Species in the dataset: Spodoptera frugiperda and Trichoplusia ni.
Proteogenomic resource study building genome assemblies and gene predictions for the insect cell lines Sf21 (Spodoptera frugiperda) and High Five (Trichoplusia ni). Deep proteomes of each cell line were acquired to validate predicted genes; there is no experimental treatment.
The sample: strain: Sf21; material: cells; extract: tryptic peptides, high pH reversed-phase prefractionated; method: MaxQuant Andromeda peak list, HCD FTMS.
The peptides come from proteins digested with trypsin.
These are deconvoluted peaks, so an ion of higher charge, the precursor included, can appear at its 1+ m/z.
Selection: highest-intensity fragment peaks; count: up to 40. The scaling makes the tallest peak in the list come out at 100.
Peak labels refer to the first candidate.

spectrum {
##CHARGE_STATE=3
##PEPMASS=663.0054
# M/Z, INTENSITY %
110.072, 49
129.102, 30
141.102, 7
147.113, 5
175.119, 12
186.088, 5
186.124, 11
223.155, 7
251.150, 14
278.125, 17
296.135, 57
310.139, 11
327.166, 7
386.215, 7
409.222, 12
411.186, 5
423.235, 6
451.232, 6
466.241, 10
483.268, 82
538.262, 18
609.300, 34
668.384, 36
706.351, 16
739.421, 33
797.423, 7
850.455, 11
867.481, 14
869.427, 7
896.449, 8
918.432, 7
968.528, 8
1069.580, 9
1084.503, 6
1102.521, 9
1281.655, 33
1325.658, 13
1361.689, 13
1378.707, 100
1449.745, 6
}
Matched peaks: {"110.072": "immonium H", "175.119": "y1", "186.124": "internal GK", "223.155": "internal HL-CO", "251.150": "internal HL", "278.125": "b3-H2O", "296.135": "b3", "310.139": "internal PPD", "386.215": "y3", "409.222": "b4", "411.186": "internal PPDT", "451.232": "internal AHLE", "466.241": "y4-NH3", "483.268": "y4", "538.262": "b5", "609.300": "b6", "668.384": "y6", "706.351": "b7", "739.421": "y7", "850.455": "y8-NH3", "867.481": "y8", "918.432": "b9", "968.528": "y9", "1069.580": "y10", "1102.521": "b11-H2O", "1281.655": "y12", "1361.689": "y13-NH3", "1378.707": "y13", "1449.745": "y14"}
Sequence: SAHLEAPPDTTQAGKPPNR
Reliability: 99%
Could also be: none
Elemental formula: C84H135N27O29; Calculated mass: 1985.9919 Da; Mass error: +1.2 ppm; Intensity explained: 87%; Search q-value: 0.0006; Residues the ladder does not order: S1-H3, P8-D9, G14-K15, P17-N18